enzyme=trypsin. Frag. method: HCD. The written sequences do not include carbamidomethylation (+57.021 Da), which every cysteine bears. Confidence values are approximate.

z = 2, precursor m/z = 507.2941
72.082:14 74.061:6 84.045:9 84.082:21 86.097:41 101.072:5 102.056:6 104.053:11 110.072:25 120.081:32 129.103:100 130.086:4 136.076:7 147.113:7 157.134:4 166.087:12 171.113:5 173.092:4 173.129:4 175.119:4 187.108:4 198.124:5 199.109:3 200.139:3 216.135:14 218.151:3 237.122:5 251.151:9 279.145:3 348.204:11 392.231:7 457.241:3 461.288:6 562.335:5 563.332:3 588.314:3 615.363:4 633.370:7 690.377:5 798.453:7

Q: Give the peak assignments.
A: T immonium = 74.061 | K-NH3 immonium = 84.082 | L/I immonium = 86.097 | H immonium = 110.072 | F immonium = 120.081 | y1 = 166.087 | b2-H2O = 198.124 | b2-NH3 = 199.109 | b2 = 216.135 | y2 = 237.122 | int(PIH) = 348.204 | int(PIHL) = 461.288 | int(PIHLT) = 562.335 | b5 = 563.332 | y5 = 588.314 | int(PIHLTA) = 633.370 | y7 = 798.453

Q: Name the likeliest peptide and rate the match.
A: SKPIHLTAF, very high, 98%

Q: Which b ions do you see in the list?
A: b2 and b5.

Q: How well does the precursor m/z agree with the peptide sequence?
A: m/z (calc) = 507.2926; error = +3.0 ppm.

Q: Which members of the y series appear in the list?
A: y1, y2, y5 and y7.

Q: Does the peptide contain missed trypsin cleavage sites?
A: It has none.